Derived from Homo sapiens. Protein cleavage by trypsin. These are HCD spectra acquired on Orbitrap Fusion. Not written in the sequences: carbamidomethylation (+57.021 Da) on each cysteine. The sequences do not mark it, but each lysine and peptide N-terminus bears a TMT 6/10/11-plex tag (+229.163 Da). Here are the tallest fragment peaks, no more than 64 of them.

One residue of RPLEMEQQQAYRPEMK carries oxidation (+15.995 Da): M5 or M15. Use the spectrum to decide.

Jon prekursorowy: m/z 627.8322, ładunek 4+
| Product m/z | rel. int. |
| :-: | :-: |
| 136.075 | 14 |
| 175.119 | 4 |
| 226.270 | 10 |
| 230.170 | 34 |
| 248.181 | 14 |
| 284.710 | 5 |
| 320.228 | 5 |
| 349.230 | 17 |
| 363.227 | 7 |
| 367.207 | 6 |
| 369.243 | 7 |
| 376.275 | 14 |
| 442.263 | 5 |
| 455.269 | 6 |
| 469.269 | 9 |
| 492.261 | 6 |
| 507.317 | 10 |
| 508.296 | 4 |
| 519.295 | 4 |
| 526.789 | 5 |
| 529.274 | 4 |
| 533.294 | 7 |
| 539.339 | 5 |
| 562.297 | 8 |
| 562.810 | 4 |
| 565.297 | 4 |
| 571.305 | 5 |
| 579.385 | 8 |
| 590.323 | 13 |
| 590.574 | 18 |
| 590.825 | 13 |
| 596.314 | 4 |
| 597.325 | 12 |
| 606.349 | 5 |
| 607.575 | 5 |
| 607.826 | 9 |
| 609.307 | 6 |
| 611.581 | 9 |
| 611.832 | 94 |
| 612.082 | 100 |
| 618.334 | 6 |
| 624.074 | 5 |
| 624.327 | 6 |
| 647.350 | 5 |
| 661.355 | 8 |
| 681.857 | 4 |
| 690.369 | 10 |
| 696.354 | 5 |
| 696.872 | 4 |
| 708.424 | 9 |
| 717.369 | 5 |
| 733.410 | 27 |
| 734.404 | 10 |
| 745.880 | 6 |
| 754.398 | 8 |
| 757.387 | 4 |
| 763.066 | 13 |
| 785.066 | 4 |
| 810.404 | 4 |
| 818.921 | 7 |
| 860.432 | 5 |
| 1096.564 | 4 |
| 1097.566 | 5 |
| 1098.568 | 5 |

When tested against y2 at 507.317, y9++ at 690.369 and y4 at 733.410, the placement at M5 holds and the placement at M15 does not. The site is M5, that is, RPLEM(ox)EQQQAYRPEMK.

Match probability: 99%
Ion assignments:
  136.075 Imm-Y
  230.170 intact tag
  363.227 b4++
  367.207 y4++
  376.275 y1
  492.261 b6-H2O++
  507.317 y2
  526.789 y6++
  565.297 b7++
  579.385 b3-NH3
  611.832 parent-CH4SO++++
  612.082 parent-CH4SO++++ 13C
  681.857 y9-NH3++
  690.369 y9++
  708.424 b4-NH3
  733.410 y4
  745.880 y10-NH3++
  754.398 y10++
  810.404 b11++
  818.921 y11++